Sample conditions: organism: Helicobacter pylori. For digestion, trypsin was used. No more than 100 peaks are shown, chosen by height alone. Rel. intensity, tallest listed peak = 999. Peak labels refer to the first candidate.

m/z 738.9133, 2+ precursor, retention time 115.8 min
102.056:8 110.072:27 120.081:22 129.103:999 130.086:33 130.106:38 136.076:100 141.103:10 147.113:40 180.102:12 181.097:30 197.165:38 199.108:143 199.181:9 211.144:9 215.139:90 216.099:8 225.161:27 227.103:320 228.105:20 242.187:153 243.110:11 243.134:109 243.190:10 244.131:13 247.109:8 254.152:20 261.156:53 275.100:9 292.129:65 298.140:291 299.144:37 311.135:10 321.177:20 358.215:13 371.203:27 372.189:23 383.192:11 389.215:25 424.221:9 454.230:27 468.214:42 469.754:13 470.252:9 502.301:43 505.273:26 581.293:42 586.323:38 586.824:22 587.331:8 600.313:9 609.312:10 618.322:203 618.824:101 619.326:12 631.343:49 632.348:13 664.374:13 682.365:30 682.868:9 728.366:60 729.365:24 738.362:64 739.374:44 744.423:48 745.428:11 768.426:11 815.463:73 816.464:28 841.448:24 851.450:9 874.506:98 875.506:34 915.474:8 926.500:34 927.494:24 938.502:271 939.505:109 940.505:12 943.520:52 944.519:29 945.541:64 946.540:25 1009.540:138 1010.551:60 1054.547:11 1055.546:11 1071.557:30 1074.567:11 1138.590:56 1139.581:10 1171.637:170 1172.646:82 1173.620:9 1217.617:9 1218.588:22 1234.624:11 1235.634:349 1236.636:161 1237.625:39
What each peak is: 102.056 -> E immonium, 120.081 -> F immonium, 129.103 -> y(1)-H2O, 130.086 -> y(1)-NH3, 130.106 -> y(1)-H2O M+1, 147.113 -> y(1), 225.161 -> b(2)-NH3, 242.187 -> b(2), 243.190 -> b(2) M+1, 298.140 -> int PEA, 299.144 -> int PEA M+1, 321.177 -> y(3), 358.215 -> int PIF, 468.214 -> y(4), 469.754 -> y(8)^2, 470.252 -> y(8)^2 M+1, 505.273 -> y(9)^2, 581.293 -> y(5), 586.323 -> y(11)-CH4SO^2, 586.824 -> y(11)-CH4SO^2 M+1, 587.331 -> y(11)-CH4SO^2 M+2, 609.312 -> y(11)-H2O^2, 618.322 -> y(11)^2, 618.824 -> y(11)^2 M+1, 619.326 -> y(11)^2 M+2, 682.365 -> y(12)^2, 682.868 -> y(12)^2 M+1, 728.366 -> y(6), 729.365 -> y(6) M+1, 841.448 -> y(7), 874.506 -> y(8)-CH4SO, 875.506 -> y(8)-CH4SO M+1, 938.502 -> y(8), 939.505 -> y(8) M+1, 940.505 -> y(8) M+2, 945.541 -> y(9)-CH4SO, 946.540 -> y(9)-CH4SO M+1, 1009.540 -> y(9), 1010.551 -> y(9) M+1, 1138.590 -> y(10), 1171.637 -> y(11)-CH4SO, 1172.646 -> y(11)-CH4SO M+1, 1217.617 -> y(11)-H2O, 1235.634 -> y(11), 1236.636 -> y(11) M+1
Best hit: LKPEAPIFLM(ox)SSK - 0.99
Intensity explained: 67% | Backbone bonds with an ion: 11 of 12 | From protein: Hydrogenase/urease maturation factor HypB (hypB, O25560) | Location: 204-216 | Protein's organism: Helicobacter pylori | Order not fixed by the main ion series: none
Further peaks fit a co-eluting peptide: LEYQQALEIQNK [z=2] - 243.134 -> b(2), 261.156 -> y(2), 389.215 -> y(3), 502.301 -> y(4), 631.343 -> y(5), 744.423 -> y(6), 815.463 -> y(7), 943.520 -> y(8)